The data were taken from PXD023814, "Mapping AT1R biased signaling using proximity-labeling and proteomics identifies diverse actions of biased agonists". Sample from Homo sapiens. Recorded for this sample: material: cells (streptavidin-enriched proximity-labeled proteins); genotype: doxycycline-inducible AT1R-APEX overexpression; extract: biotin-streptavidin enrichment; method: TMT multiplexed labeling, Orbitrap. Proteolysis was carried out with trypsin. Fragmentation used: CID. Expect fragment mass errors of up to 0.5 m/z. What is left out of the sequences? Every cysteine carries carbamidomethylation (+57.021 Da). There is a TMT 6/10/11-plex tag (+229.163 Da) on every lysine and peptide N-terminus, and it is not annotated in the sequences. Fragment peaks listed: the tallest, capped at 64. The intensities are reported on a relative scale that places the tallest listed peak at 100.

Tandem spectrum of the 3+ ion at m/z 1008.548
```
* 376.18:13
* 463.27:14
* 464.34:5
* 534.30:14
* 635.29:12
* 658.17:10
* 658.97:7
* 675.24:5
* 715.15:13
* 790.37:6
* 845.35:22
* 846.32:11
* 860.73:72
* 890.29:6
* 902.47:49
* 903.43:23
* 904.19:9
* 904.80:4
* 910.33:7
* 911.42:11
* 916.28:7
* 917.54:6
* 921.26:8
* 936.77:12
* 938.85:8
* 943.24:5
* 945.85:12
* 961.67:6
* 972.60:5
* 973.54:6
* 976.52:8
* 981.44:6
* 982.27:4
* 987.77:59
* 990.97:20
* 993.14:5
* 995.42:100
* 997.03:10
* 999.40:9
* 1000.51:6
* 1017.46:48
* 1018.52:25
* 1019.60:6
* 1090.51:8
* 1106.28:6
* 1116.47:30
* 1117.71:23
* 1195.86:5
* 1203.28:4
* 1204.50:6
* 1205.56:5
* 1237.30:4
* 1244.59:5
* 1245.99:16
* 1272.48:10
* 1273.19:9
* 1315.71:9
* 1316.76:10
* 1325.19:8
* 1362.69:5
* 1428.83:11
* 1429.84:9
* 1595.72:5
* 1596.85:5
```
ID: LQESTQTVQALQYSTVDGPLTASK
How sure: confident
Could also be: n/a
Mods: only the fixed ones
Calculated mass: 3022.6228 Da
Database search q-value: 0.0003
From protein: Serine/threonine-protein kinase MRCK alpha (CDC42BPA, Q5VT25)
Residues: 462-485
Order not shown by the fragments: L1-Q6, T7-Q9, A10-L11, Q12-Y13, S14-D17, P19-L20
Peaks accounted for: 860.73 -> b13++, 902.47 -> y7+, 1017.46 -> y8+ or b7+, 1116.47 -> y9+ or b8+, 903.43 -> y7+ 13C, 845.35 -> y6+, 1245.99 -> b21++, 534.30 -> y3+, 463.27 -> y2+, 376.18 -> y1+, 635.29 -> y4+, 846.32 -> y6+ 13C, 1428.83 -> b11+, 999.40 -> b7-H2O+ or y8-H2O+, 1315.71 -> b10+ or b23-H2O++, 1429.84 -> b11+ 13C, 1090.51 -> b18++, 916.28 -> b6+, 890.29 -> y15++, 1596.85 -> y13+ 13C, 1244.59 -> b9+, 1595.72 -> y13+, 464.34 -> y2+ 13C